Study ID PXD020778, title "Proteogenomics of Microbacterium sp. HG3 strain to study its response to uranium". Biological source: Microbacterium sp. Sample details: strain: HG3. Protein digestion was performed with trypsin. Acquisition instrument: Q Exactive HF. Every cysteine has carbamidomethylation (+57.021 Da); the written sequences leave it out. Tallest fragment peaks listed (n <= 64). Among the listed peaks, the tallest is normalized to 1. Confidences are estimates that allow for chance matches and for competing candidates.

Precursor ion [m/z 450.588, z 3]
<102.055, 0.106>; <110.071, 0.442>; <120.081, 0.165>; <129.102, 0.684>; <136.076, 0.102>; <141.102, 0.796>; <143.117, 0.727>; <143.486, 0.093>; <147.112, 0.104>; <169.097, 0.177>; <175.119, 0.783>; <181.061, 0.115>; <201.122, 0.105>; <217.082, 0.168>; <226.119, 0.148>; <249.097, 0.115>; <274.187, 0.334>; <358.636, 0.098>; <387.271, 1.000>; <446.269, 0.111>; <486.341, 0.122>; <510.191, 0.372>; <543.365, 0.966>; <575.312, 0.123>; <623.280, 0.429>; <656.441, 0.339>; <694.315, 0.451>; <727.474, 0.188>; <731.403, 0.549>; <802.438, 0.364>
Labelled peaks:
- y3, 387.27
- y5, 543.37
- y1, 175.12
- b6, 694.32
- imm. H, 110.07
- b5, 623.28
- b4, 510.19
- y6, 656.44
- y2, 274.19
- y7, 727.47
- a2, 217.08
- y4, 486.34
- imm. E, 102.06
What it could be:
1. DEQHIALGVLVR 99%
Chemical formula: C59H100N18O18 | Calculated monoisotopic mass: 1348.7463 Da | Matched intensity: 55% | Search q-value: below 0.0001